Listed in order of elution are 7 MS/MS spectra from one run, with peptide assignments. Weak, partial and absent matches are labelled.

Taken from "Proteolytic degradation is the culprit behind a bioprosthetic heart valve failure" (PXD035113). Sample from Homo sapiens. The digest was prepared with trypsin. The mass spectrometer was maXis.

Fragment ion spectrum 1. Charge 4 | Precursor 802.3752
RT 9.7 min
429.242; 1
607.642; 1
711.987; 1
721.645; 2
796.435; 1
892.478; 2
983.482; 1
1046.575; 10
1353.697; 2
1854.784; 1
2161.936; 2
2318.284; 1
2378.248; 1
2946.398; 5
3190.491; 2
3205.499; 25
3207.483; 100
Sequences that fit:
1) DGSP[+15.9949]GGKGDRGENGSP[+15.9949]GAPGAP[+15.9949]GHPGPP[+15.9949]GPVGPAGK (30%)
Assignments:
429.242,y5
892.478,y10
1046.575,y12
1353.697,y15

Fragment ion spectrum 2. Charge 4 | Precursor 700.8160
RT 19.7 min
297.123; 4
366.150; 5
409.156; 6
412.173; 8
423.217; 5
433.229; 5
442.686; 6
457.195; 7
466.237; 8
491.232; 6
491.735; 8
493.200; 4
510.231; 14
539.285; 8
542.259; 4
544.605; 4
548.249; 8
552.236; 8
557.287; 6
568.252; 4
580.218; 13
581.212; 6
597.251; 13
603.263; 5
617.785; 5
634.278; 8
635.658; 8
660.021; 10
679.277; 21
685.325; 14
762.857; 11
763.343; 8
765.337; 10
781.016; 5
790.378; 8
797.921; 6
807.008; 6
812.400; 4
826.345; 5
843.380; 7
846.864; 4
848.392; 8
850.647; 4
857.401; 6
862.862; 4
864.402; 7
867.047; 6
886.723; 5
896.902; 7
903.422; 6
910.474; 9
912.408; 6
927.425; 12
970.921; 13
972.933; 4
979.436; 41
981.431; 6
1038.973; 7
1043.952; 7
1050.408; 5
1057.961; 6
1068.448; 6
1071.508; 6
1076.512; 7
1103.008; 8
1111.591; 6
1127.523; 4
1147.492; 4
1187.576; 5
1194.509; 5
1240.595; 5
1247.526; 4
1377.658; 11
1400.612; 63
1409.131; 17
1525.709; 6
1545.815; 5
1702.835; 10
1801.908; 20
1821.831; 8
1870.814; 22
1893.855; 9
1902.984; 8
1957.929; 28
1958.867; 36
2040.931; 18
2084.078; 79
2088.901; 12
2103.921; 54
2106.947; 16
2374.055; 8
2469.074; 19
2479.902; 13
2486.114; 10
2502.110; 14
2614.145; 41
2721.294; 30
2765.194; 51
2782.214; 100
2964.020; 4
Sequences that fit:
1) WQE[-18.0106]GNVFSC[+57.0215]SVM[+15.9949]HEALHNHYTQK (85%)
Assignments:
409.156,b3-NH3
539.285,y4
580.218,b5-NH3
597.251,b5
679.277,b6-NH3
762.857,y12 2+
790.378,y6
812.400,y13 2+
826.345,b7-NH3
843.380,b7
912.408,b8-H2O
927.425,y7
970.921,y16-NH3 2+
979.436,y16 2+
1043.952,y17-H2O 2+
1240.595,y10
1377.658,y11
1870.814,y15
1893.855,y16-CH4SO
2040.931,y17-CH4SO
2469.074,y21-NH3
2486.114,y21
2614.145,y22

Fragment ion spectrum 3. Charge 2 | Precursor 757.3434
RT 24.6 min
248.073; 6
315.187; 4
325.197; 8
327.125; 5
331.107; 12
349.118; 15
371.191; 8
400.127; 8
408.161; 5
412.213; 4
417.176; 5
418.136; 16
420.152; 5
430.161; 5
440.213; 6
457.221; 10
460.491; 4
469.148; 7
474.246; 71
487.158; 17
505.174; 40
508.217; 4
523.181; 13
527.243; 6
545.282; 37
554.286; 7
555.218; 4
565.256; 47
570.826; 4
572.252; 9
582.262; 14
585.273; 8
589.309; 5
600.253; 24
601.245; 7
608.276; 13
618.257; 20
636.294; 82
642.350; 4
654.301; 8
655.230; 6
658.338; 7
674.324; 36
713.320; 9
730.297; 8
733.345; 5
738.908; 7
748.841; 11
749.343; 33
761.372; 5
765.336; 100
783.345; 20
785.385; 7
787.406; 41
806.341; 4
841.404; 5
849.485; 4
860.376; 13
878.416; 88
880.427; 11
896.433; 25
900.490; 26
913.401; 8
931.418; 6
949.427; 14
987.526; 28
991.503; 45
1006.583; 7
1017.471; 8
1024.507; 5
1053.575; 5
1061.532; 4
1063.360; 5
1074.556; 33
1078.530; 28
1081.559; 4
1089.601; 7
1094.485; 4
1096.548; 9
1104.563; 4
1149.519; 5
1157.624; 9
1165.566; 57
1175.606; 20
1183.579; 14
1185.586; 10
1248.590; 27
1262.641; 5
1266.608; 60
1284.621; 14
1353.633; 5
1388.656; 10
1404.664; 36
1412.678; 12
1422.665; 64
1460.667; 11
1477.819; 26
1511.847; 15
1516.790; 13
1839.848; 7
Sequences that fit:
1) C[+57.0215]STSSLLEAC[+57.0215]T[-18.0106]FR (85%)
Assignments:
248.073,b2
331.107,b3-H2O
349.118,b3
418.136,b4-H2O
505.174,b5-H2O
523.181,b5
565.256,y4
618.257,b6-H2O
636.294,y5
748.841,prec-NH3 2+
749.343,b7
765.336,y6
860.376,b8-H2O
878.416,y7
931.418,b9-H2O
949.427,b9
991.503,y8
1078.530,y9
1165.566,y10
1248.590,y11-H2O
1266.608,y11
1353.633,y12

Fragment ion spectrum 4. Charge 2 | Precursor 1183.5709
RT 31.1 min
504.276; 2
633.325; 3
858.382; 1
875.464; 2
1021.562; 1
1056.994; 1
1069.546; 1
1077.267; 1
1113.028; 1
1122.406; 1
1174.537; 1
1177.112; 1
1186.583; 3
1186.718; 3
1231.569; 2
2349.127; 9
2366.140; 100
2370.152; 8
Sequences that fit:
1) AALAAFNAQNN[+0.9840]GSNFQLEEISR (35%)
2) AALAAFN[+0.9840]AQNNGSNFQLEEISR (10%)
3) AALAAFNAQN[+0.9840]NGSNFQLEEISR (10%)
The doubt is over which residue is modified.
Assignments under the best match:
504.276,y4
633.325,y5
1231.569,b13
2366.140,prec

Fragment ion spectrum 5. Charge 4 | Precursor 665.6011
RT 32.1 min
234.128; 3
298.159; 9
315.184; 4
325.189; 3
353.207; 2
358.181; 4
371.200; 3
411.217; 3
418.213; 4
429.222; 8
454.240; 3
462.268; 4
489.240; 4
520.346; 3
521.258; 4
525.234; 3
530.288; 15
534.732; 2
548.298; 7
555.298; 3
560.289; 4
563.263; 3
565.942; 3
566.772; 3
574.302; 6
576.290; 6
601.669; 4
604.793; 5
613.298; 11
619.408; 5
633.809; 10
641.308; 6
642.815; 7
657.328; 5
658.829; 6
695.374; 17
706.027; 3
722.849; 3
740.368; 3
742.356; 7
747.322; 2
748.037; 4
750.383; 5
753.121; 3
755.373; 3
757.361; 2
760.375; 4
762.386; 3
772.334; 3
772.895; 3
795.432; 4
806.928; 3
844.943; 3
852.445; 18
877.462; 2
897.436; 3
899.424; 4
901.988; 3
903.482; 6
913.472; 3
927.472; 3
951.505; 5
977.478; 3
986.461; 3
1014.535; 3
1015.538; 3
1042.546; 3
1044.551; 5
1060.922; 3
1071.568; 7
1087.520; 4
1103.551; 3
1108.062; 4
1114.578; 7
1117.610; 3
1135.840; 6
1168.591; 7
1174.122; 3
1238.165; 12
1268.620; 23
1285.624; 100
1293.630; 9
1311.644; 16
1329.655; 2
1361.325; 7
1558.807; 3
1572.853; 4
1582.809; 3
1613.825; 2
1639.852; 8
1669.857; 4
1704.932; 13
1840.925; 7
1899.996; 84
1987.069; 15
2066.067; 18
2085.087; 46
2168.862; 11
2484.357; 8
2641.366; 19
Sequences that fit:
1) WKNFPSPVDAAFRQGHN[+0.9840]SVFLIK (75%)
2) WKNFPSPVDAAFRQ[+0.9840]GHNSVFLIK (15%)
The doubt is over which residue is modified.
Assignments under the best match:
298.159,b2-NH3
315.184,b2
411.217,b3-H2O
429.222,b3
520.346,y4
530.288,y14 3+
548.298,a4
563.263,b10-NH3 2+
576.290,b4
619.408,y5
695.374,y19 3+
742.356,b6-H2O
750.383,b13-NH3 2+
760.375,b6
852.445,y15 2+
901.988,y16 2+
977.478,b17 2+
1015.538,y9
1042.546,y19 2+
1899.996,y17
2066.067,y19-H2O

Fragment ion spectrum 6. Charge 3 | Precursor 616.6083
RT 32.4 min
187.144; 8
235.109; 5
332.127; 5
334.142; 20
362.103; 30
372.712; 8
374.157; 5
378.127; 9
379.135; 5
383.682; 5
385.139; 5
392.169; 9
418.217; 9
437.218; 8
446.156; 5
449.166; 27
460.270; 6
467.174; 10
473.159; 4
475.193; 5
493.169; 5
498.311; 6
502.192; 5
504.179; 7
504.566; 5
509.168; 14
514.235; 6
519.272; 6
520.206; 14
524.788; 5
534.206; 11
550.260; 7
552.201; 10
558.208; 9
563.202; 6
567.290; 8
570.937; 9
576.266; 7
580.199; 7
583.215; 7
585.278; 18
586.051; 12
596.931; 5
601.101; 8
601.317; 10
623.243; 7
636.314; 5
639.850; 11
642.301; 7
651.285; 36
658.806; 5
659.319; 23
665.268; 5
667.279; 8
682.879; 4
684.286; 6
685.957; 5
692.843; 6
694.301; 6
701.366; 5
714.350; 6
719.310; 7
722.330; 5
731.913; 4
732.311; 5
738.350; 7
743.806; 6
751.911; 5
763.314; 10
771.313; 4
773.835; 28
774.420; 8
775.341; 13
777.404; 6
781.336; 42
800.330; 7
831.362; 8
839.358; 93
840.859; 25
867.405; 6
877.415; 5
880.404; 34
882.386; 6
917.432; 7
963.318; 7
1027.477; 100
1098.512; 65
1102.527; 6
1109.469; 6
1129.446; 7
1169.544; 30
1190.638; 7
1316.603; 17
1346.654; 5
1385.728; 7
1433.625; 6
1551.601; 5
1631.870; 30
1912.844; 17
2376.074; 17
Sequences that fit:
1) AVMDDFAAFVEK[+57.0215]C[+57.0215]C[+57.0215]K (45%)
2) AVMDDFAAFVE[+57.0215]KC[+57.0215]C[+57.0215]K (30%)
The doubt is over which residue is modified.
Assignments under the best match:
334.142,int DFA
362.103,int MDD
378.127,int DDF
437.218,int FAAF
449.166,y3-H2O
467.174,y3
509.168,int MDDF
514.235,y7 2+
576.266,y9-H2O 2+
585.278,y9 2+
658.806,y10 2+
732.311,b7-H2O
763.314,y5-H2O
773.835,y12 2+
781.336,y5
839.358,y13 2+
880.404,y6
1027.477,y7
1098.512,y8
1169.544,y9
1316.603,y10

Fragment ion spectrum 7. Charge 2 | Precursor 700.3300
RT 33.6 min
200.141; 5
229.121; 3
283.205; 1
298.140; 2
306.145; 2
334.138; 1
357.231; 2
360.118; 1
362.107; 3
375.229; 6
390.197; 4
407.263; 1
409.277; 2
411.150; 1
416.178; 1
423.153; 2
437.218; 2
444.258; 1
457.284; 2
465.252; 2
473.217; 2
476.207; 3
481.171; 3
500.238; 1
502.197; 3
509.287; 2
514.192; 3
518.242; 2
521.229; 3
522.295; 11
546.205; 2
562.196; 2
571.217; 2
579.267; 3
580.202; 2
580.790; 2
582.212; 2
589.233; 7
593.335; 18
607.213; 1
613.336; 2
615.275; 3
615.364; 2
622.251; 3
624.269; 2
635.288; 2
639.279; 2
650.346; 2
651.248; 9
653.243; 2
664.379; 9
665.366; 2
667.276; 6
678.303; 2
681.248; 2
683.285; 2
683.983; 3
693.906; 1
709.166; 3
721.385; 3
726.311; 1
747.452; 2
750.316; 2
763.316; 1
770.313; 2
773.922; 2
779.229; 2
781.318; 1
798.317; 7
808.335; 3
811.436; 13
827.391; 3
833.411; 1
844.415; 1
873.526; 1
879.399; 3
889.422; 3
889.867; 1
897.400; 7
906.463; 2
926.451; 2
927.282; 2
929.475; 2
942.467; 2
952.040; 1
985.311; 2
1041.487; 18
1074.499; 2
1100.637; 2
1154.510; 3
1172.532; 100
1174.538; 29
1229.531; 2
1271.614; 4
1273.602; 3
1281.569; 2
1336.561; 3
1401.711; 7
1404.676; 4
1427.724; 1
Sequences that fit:
1) [+57.0215]-AVMDDFAAFVEK (75%)
Assignments:
200.141,a2
229.121,int VE
362.107,int MDD
375.229,y3
437.218,int FAAF
522.295,y4
571.217,b5-H2O
589.233,b5
593.335,y5
664.379,y6
811.436,y7
926.451,y8
1041.487,y9
1154.510,y10-H2O
1172.532,y10
1271.614,y11